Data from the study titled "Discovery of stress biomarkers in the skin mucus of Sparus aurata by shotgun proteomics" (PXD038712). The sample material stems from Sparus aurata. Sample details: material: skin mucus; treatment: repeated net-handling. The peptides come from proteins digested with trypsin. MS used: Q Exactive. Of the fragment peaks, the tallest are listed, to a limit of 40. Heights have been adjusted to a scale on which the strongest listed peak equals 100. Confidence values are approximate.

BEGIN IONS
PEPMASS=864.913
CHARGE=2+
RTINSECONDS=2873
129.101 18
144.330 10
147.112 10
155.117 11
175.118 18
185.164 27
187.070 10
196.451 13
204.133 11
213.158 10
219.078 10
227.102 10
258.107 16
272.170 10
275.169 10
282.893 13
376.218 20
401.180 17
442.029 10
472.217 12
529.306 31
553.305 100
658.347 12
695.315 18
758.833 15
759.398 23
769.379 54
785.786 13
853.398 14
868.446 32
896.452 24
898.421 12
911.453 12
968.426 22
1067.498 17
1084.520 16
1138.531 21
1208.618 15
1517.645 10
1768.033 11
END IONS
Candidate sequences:
1. IVDDNFEHTEPASVR (prob. 90%)
Molecular formula: C74H113N21O27
Backbone bonds with an ion: 6 of 14
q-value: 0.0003
Protein match: Myosin, light chain kinase 5 (mylk5, A0A671XSJ6)
Residues: 527-541
Taxon: Sparus aurata
Order taken from the database: I1-V2, D3-E7, P11-V14
Peak labels:
- 175.118: y1
- 529.306: y5
- 658.347: y6
- 759.398: y7
- 896.452: y8
- 758.833: y13²⁺
- 213.158: b2
- 185.164: a2